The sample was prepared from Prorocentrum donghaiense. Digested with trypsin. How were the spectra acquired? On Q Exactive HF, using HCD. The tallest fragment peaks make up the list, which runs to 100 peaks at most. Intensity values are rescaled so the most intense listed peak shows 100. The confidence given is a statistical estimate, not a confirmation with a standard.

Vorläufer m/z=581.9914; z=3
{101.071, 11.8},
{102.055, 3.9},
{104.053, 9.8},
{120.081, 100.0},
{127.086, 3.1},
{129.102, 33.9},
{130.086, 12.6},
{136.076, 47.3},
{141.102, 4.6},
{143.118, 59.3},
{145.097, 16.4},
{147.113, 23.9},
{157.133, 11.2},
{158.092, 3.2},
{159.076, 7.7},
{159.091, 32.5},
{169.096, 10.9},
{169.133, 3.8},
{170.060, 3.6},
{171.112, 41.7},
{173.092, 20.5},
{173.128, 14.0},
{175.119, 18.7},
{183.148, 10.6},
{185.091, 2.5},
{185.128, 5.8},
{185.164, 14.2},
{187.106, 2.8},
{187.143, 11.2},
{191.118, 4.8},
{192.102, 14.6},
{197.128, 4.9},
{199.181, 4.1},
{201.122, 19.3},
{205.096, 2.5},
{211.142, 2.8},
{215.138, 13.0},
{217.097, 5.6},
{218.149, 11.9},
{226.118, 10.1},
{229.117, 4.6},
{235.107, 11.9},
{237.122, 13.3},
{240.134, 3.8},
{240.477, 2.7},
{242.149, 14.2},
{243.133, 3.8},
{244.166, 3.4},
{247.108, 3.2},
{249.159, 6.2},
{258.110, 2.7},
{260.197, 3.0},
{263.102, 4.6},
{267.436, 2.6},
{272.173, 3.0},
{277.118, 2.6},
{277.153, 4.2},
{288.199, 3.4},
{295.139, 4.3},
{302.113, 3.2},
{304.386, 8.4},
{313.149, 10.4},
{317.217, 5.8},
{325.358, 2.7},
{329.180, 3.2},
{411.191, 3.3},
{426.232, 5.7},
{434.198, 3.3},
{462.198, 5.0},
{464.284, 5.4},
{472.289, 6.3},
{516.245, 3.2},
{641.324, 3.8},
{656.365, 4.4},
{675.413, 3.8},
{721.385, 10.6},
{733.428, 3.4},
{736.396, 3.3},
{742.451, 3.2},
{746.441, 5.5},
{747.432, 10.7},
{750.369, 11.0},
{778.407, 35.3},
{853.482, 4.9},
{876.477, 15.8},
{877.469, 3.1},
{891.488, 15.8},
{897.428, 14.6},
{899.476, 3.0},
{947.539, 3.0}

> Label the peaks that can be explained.
147.113 → y1 +K
218.149 → y2 +A
317.217 → y3 +V
464.284 → y4 +F
721.385 → y7 +GAE
778.407 → y8 +G
891.488 → y9 +I
171.112 → b2 +GL
242.149 → b3 +A
329.180 → b4 +S
426.232 → b5 +P
641.324 → b8 +AGS
853.482 → b10 +LV
129.102 → y1-H2O
130.086 → y1-NH3
201.122 → y2-NH3
736.396 → b9-H2O
143.118 → a2
226.118 → int PAG
258.110 → int GAE
313.149 → int SPAG
102.055 → E immonium
120.081 → F immonium

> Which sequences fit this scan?
GLASPAGSLVIGGAEFVAK [near certain, 99%]

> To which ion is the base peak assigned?
At m/z 120.081: F immonium, corresponding to the immonium ion of phenylalanine.